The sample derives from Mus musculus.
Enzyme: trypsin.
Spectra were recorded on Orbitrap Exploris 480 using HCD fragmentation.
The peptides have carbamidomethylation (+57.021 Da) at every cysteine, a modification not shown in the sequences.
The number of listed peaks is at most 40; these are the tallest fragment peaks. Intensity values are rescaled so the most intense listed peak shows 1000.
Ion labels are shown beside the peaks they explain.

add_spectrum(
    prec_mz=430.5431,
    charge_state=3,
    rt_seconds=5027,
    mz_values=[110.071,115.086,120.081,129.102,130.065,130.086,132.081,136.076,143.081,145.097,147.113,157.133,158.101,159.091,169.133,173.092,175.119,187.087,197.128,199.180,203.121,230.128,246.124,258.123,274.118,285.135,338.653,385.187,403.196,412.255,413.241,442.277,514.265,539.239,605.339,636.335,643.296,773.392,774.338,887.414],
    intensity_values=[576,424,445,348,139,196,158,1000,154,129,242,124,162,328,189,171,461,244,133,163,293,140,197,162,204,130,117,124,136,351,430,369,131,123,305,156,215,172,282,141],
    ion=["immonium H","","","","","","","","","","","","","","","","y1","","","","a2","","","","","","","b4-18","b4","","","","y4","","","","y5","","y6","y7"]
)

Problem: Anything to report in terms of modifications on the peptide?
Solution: Negative.

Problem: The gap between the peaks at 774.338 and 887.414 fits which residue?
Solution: The separation is 113.076, consistent with leucine or isoleucine (L/I) at residue mass 113.084.

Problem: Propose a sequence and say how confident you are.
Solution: MVTALMEMAHR, probability 0.99

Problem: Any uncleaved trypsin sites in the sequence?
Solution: The peptide contains none.

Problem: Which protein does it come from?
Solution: Caspase-9 (Casp9, Q8C3Q9), residues 250 to 260.

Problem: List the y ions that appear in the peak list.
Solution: y1, y4, y5, y6 and y7.